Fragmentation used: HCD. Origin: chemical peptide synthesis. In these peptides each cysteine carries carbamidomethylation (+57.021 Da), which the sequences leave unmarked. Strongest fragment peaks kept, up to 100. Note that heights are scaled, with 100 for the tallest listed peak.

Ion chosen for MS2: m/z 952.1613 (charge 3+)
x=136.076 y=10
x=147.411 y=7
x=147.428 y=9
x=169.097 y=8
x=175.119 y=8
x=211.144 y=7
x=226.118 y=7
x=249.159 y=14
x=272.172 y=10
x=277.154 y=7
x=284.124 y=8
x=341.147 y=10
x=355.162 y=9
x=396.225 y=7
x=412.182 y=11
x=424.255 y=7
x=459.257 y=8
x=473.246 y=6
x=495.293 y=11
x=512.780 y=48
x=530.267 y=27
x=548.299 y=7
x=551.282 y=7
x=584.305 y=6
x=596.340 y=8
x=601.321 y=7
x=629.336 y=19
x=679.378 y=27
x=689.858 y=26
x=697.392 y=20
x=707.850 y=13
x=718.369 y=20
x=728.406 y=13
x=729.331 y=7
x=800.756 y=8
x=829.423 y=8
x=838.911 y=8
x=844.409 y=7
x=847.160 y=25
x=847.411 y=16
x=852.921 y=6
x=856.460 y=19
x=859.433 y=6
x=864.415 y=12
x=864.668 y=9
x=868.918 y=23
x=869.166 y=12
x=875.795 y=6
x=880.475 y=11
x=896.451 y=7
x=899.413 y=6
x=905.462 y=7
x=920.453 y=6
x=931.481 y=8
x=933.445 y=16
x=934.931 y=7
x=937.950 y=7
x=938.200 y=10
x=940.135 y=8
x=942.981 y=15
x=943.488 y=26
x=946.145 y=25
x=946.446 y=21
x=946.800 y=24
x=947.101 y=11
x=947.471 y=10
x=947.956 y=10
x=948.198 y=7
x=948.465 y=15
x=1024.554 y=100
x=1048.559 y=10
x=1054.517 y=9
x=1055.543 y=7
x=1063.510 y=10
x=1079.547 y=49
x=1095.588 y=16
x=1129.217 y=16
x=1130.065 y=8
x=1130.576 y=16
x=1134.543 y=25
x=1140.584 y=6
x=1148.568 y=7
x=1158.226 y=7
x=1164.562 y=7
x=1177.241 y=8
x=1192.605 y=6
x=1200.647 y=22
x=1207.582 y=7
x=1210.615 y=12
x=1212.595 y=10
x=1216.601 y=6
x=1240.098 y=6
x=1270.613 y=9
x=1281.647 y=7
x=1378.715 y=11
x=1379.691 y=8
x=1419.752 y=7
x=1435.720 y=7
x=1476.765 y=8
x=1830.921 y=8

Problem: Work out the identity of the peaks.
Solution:
175.119	y1 +R
272.172	y2 +P
473.246	y5 +GGS
530.267	y6 +G
629.336	y7 +V
728.406	y8 +V
856.460	y10 +GA
1024.554	y12 +PA
512.780	y12^2
1095.588	y13 +A
548.299	y13^2
1210.615	y14 +D
1281.647	y15 +A
1378.715	y16 +P
689.858	y16^2
1435.720	y17 +G
718.369	y17^2
1079.547	y25^2
1130.065	y26^2 +T
424.255	b5
495.293	b6 +A
596.340	b7 +T
697.392	b8 +T
1419.752	b16
1476.765	b17 +G
1830.921	b21
1192.605	y14-H2O
679.378	b8-H2O
169.097	int(PA)
211.144	int(LP)
226.118	int(AGP)
284.124	int(PAD)
341.147	int(GPAD)
355.162	int(PADA)
396.225	int(PAGAV)
551.282	int(PGPGLE)
1130.576	y26^2 isotope

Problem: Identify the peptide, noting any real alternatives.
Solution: AALPAATTPGPGLETAGPADAPAGAVVGGGSPR [almost certain]

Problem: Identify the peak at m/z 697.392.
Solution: The peak at m/z 697.392 is assigned to b8, which represents the first 8 residues (AALPAATT), charge 1+.